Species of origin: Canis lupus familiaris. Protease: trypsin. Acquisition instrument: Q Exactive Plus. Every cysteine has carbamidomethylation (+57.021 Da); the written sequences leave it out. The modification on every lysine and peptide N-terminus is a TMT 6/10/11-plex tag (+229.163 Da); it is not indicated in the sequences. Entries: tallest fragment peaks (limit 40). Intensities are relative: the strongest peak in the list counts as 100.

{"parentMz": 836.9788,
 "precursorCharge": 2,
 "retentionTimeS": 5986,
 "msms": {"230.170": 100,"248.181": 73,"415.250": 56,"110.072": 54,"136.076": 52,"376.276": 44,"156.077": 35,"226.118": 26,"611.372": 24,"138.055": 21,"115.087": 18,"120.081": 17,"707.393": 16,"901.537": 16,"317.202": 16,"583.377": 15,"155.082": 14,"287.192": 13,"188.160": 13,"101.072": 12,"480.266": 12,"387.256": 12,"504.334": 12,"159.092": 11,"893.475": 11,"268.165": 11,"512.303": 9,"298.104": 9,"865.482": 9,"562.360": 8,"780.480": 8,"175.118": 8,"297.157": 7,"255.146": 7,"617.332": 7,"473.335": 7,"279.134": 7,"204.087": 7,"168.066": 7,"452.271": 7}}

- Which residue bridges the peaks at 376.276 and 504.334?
  It works out to 128.058, which fits glutamine (Q) (residue mass 128.059).

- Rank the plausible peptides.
  SYLNWYLQK, 99%

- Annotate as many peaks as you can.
  - immonium Q, 101.072
- immonium Y, 136.076
- immonium W, 159.092
- intact tag, 230.170
- b1, 317.202
- y1, 376.276
- a2, 452.271
- b2, 480.266
- y2, 504.334
- b4, 707.393
- y4, 780.480
- a5, 865.482
- b5, 893.475

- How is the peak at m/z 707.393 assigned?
  The ion observed at m/z 707.393 is b4. It represents the first 4 residues (SYLN), charge 1+.

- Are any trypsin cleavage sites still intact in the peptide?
  Missed cleavages: none.